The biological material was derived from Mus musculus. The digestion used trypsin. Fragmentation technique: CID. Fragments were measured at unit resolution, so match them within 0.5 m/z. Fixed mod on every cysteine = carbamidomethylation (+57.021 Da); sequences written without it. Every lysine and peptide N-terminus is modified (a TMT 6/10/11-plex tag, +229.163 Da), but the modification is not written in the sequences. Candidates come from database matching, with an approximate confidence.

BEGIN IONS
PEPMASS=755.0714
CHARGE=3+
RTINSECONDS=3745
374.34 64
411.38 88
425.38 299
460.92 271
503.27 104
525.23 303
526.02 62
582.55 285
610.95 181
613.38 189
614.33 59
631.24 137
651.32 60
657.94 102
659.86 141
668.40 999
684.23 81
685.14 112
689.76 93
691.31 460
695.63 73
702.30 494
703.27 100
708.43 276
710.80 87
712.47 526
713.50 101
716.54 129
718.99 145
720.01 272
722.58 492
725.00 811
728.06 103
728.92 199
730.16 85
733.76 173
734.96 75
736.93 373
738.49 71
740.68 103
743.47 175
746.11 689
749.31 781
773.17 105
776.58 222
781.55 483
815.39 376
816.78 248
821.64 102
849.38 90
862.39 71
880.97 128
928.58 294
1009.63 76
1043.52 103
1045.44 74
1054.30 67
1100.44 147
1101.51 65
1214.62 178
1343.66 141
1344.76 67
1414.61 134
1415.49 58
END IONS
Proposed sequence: AIAQVHAENGDIIAQEQAR [0.99]
Modifications: only the fixed ones
Formula: C93[13C]4H160N29[15N]O32
Precursor error: +0.2 ppm
Intensity explained: 60%
Backbone bonds with an ion: 14 of 18
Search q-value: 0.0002
Protein: Dihydropyrimidinase-related protein 3 (Dpysl3, Q62188)
Organism: Mus musculus
Precursor neutral mass: 2262.192 Da
Residues the ladder does not order: A1-Q4, A18-R19
Ion assignments: y3 (374.34), b6++ (425.38), b7++ (460.92), y4 (503.27), b8++ (525.23), b9++ (582.55), b10++ (610.95), b4 (613.38), y5 (631.24), b11++ (668.40), y6 (702.30), y6 isotope (703.27), b5 (712.47), b5 isotope (713.50), b12++ (725.00), prec-H2O+++ (749.31), y14++ (776.58), b13++ (781.55), y7 (815.39), b6 (849.38), b15++ or y16-H2O++ (880.97), y8 (928.58), b17++ (1009.63), y9 (1043.52), y10 (1100.44), y10 isotope (1101.51), y11 (1214.62), y12 (1343.66), y12 isotope (1344.76), y13 (1414.61), y13 isotope (1415.49)